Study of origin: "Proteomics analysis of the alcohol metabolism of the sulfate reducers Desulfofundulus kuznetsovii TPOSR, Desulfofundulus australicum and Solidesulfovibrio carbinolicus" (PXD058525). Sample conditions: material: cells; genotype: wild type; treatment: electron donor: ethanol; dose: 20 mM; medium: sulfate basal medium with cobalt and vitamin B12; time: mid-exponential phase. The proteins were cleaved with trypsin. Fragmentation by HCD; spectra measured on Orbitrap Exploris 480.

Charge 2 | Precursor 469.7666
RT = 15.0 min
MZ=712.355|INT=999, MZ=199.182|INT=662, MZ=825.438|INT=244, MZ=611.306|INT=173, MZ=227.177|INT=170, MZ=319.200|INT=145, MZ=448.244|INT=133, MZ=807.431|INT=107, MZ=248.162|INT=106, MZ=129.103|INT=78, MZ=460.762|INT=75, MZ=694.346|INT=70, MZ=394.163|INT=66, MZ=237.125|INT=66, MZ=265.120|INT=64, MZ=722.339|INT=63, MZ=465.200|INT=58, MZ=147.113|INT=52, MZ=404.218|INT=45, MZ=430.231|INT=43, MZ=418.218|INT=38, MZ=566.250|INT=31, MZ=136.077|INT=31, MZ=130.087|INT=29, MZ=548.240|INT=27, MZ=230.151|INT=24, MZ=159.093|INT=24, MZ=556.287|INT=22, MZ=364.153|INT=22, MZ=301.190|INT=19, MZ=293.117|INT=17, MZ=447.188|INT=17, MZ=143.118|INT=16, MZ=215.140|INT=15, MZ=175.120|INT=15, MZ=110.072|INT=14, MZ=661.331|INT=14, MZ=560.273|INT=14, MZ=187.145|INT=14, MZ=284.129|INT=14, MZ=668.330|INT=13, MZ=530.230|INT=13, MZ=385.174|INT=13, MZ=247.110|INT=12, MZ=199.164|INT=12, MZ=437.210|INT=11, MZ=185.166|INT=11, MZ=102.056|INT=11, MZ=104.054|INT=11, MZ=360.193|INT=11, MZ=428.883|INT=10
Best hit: LLTYEATK
Estimated probability: 99%
Calculated monoisotopic mass: 937.5120 Da
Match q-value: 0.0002
From protein: Uracil phosphoribosyltransferase (upp, A0A4P6HPT2)
Precursor neutral mass: 937.519 Da
Residues whose order the peaks leave open: none
Marked peaks: imm E 102.06, y1-H2O 129.10, y1-NH3 130.09, imm Y 136.08, y1 147.11, int. LT-CO 187.15, a2 199.18, int. LT 215.14, b2 227.18, y2-H2O 230.15, int. TY-CO 237.13, int. TY-H2O 247.11, y2 248.16, int. TY 265.12, int. YE 293.12, y3-H2O 301.19, y3 319.20, int. YEA 364.15, int. TYE 394.16, y7-H2O++ 404.22, y4-H2O 430.23, y4 448.24, p-H2O++ 460.76, int. TYEA 465.20, y5 611.31, y6-H2O 694.35, y6 712.36, y7-H2O 807.43, y7 825.44